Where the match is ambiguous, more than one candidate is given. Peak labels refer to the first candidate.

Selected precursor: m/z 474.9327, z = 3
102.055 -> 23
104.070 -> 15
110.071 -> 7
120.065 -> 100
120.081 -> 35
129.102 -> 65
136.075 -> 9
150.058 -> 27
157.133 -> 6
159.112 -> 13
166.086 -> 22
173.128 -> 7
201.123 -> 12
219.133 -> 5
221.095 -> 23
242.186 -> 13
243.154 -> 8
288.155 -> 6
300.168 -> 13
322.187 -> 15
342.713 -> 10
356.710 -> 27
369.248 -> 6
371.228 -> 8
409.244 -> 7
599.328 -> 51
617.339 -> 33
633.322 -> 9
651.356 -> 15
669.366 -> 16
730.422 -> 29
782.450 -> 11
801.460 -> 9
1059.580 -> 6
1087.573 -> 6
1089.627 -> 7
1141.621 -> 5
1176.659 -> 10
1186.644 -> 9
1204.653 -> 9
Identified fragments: 120.065 is y1 +T, 219.133 is y2 +V, 242.186 is b2 +LK, 371.228 is b3 +E, 633.322 is b5 +FD, 1204.653 is b11, 102.055 is y1-H2O, 201.123 is y2-H2O, 288.155 is y3-H2O, 1186.644 is b11-H2O, 1176.659 is a11, 120.081 is imm F
Rank 1: LKEFDGKSLVSVT [0.90]
Mods: none
Molecular formula: C64H107N15O21
Bond coverage: 5 of 12
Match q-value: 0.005
Observed mass: 1421.776 Da

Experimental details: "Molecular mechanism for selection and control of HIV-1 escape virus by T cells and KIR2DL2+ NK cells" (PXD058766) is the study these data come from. Species in the dataset: Homo sapiens and Human immunodeficiency virus 1. HLA class I-peptide complexes immunoprecipitated with W6/32 from infected cells, acid-eluted, RP-HPLC pre-fractionated into odd/even pools; nanoLC C18 60 min gradient, Q Exactive HF-X DDA, HCD. Sample details: strain: CD4.221-C*12:02; material: B lymphoblastoid cells; treatment: HIV-1 NL4-3 infection; genotype: virus wild type; time: 3 days post infection; extract: HLA class I peptides (W6/32 immunoprecipitation); fraction: odd fraction pool. Protease: none.